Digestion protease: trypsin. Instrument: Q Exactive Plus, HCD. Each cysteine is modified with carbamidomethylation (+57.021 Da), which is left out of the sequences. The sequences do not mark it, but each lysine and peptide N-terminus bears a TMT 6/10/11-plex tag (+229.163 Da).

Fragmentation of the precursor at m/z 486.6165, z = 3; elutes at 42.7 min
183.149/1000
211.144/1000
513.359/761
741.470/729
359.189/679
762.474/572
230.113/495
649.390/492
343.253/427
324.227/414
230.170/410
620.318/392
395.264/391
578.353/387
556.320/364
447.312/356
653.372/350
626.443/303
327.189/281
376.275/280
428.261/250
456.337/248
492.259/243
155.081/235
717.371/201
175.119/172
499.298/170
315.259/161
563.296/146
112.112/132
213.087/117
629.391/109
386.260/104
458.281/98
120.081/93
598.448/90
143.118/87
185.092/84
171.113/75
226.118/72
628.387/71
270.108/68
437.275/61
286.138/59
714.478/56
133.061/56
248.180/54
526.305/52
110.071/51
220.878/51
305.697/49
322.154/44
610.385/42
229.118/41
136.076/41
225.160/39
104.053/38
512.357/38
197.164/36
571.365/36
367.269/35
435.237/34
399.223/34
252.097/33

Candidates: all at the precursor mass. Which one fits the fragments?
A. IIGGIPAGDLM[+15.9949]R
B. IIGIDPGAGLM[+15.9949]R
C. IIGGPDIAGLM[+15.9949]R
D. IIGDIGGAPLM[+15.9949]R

B fits best. b and y ions matched in the spectrum: 6 for A, 13 for B, 8 for C and 10 for D.

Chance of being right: 0.99
Assignments: M immonium 104.05, y1 175.12, int(PGA) 226.12, intact tag 230.17, int(DPG) 270.11, int(GID) 286.14, a1 315.26, y2 322.15, y7-CH4SO++ 327.19, b1 343.25, y7++ 359.19, int(IGID) 399.22, y4-CH4SO 428.26, y3 435.24, b2 456.34, y4 492.26, y5-CH4SO 499.30, b3 513.36, y6-CH4SO 556.32, y5 563.30, a4 598.45, y6 620.32, b4 626.44, y7-CH4SO 653.37, y7 717.37, b5 741.47